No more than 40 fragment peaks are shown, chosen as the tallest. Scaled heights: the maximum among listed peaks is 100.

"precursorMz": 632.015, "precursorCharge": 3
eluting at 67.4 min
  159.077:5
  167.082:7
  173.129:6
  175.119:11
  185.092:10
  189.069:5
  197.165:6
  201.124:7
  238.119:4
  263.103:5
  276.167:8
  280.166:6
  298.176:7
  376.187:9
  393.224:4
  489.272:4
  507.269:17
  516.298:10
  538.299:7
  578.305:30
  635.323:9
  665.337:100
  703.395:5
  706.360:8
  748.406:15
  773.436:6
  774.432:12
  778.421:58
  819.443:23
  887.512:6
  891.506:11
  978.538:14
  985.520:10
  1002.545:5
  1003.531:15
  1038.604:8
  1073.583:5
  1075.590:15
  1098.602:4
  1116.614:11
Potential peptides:
* MKDFLIAPSILSANFAR, 99%
Modifications: none | Bond coverage: 11 of 16 | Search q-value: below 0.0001 | Protein's organism: Photorhabdus laumondii
Fragment assignments:
ion	m/z
internal SA	159.077
internal PS-H2O	167.082
internal SI-CO	173.129
y1	175.119
internal PS	185.092
internal SI	201.124
internal DF	263.103
internal PSI-H2O	280.166
internal PSI	298.176
internal DFL	376.187
y3	393.224
internal DFLI	489.272
y4	507.269
y10++	538.299
y5	578.305
b5	635.323
y6	665.337
b6	748.406
y7	778.421
b7	819.443
y8	891.506
y9	978.538
b9-H2O	985.520
b9	1003.531
y10	1075.590
b10-H2O	1098.602
b10	1116.614

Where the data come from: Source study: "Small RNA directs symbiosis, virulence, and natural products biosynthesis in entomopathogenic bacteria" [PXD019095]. The sample was sourced from Photorhabdus laumondii. Proteins were digested with trypsin. Acquired on Q Exactive.